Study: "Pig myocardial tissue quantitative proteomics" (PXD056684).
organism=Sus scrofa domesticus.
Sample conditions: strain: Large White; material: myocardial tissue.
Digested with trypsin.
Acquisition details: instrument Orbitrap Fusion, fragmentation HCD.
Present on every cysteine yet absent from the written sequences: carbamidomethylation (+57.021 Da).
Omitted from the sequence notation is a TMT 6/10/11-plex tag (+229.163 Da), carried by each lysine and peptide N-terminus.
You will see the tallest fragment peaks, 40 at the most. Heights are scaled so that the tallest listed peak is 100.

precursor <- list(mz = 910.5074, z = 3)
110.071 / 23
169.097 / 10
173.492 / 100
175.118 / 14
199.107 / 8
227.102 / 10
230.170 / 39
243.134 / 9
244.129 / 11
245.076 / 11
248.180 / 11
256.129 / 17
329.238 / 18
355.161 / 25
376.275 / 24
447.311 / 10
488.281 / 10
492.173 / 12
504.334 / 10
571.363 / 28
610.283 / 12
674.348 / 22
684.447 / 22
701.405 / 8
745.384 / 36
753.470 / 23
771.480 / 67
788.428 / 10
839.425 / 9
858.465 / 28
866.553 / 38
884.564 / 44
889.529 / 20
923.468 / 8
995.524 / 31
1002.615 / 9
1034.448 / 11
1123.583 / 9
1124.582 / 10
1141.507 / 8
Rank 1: VLELSIPASPEQIQHLAGEIAER - firm, 99%
Mass error: +1.5 ppm
Intensity explained: 69%
Cleavages seen: 13 of 22
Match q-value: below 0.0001
Precursor neutral mass: 2728.500 Da
Residues whose order the peaks leave open: L2-E3, P7-A8, S9-I13, G18-E19, I20-E22
Peak assignments:
110.071 / 23 [imm(H)]
169.097 / 10 [internal PA]
173.492 / 100 [unassigned]
175.118 / 14 [y1]
199.107 / 8 [internal PE-CO]
227.102 / 10 [internal PE]
230.170 / 39 [tag ion]
243.134 / 9 [internal LE]
244.129 / 11 [unassigned]
245.076 / 11 [unassigned]
248.180 / 11 [unassigned]
256.129 / 17 [internal PAS]
329.238 / 18 [b1]
355.161 / 25 [internal PEQ]
376.275 / 24 [unassigned]
447.311 / 10 [unassigned]
488.281 / 10 [y4]
492.173 / 12 [unassigned]
504.334 / 10 [unassigned]
571.363 / 28 [b3]
610.283 / 12 [internal PASPEQ]
674.348 / 22 [y6]
684.447 / 22 [b4]
701.405 / 8 [unassigned]
745.384 / 36 [y7]
753.470 / 23 [b5-H2O]
771.480 / 67 [b5]
788.428 / 10 [unassigned]
839.425 / 9 [y15 2+]
858.465 / 28 [y8]
866.553 / 38 [b6-H2O]
884.564 / 44 [b6]
889.529 / 20 [unassigned]
923.468 / 8 [y17 2+]
995.524 / 31 [y9]
1002.615 / 9 [unassigned]
1034.448 / 11 [unassigned]
1123.583 / 9 [y10]
1124.582 / 10 [y10 M+1]
1141.507 / 8 [unassigned]